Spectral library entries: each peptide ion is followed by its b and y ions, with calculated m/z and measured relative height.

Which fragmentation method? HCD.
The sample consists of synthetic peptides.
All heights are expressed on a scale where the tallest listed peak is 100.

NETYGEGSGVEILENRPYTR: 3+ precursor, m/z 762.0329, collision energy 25
175.119 1 y1
244.093 39 b2
345.140 15 b3
403.717 1 y6^2
468.238 1 y7^2
508.204 1 b4
524.780 1 y8^2
536.283 1 y4
565.225 1 b5
581.322 2 y9^2
645.844 2 y10^2
694.268 2 b6
695.378 2 y11^2
723.889 8 y12^2
767.405 7 y13^2
795.915 41 y14^2
806.427 1 y6
838.321 1 b8
860.437 17 y15^2
888.947 100 y16^2
970.479 76 y17^2
1021.003 77 y18^2
1085.524 1 y19^2
1161.637 1 y9
1236.538 1 b12

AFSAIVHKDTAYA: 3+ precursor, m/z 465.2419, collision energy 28
219.113 35 b2
253.118 44 y2
306.145 8 b3
324.155 1 y3
377.182 1 b4
403.196 8 y7^2
452.730 14 y8^2
490.266 2 b5
509.272 16 y9^2
535.785 3 b10^2
544.790 15 y10^2
571.304 2 b11^2
588.306 100 y11^2
652.835 9 b12^2
661.841 23 y12^2
668.325 11 y6
805.384 27 y7
904.452 18 y8
1017.536 4 y9
1070.563 3 b10
1088.573 2 y10

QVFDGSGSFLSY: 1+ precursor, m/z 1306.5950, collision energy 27
228.134 39 b2
269.113 23 y2
375.203 26 b3
382.197 11 y3
490.230 27 b4
529.266 23 y4
547.251 20 b5
634.283 47 b6
691.305 34 b7
778.337 89 b8
817.373 43 y8
925.405 89 b9
932.400 30 y9
1038.489 100 b10
1079.468 73 y10
1125.521 58 b11

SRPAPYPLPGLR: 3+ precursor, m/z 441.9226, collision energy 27
175.119 7 y1
221.642 5 y4^2
255.145 9 b5^2
336.677 2 b6^2
341.193 3 b3
345.224 1 y3
385.203 4 b7^2
412.230 14 b4
442.277 100 y4
492.287 1 y9^2
509.283 1 b5
555.361 4 y5
652.414 16 y6
672.346 23 b6

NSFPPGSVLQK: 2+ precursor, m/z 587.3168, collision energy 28
147.113 3 y1
202.082 13 b2
275.171 1 y2
349.151 26 b3
364.719 4 y7^2
413.245 49 y8^2
486.779 7 y9^2
631.377 3 y6
728.430 21 y7
825.483 100 y8
972.551 6 y9

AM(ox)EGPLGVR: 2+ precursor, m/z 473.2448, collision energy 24
175.119 8 y1
219.080 46 b2
271.176 1 y5^2
274.187 3 y2
299.687 1 y6^2
331.209 19 y3
348.122 15 b3
364.208 1 y7^2
405.144 7 b4
437.726 30 y8^2
444.293 2 y4
502.197 1 b5
541.346 25 y5
598.367 50 y6
615.281 3 b6
672.302 1 b7
727.410 100 y7
771.371 2 b8
874.445 1 y8

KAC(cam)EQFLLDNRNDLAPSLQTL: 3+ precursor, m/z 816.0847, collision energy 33
132.102 23 y1
200.139 4 b2
233.150 71 y2
360.170 6 b3
361.208 9 y3
474.292 2 y4
489.213 5 b4
617.271 6 b5
658.377 26 y6
688.343 4 b11^2
729.414 2 y7
745.364 4 b12^2
764.340 8 b6
802.878 52 b13^2
859.420 36 b14^2
877.424 11 b7
894.939 100 b15^2
943.465 5 b16^2
986.981 27 b17^2
990.508 5 b8
1043.523 14 b18^2
1044.042 15 y18^2
1105.535 7 b9
1107.552 7 b19^2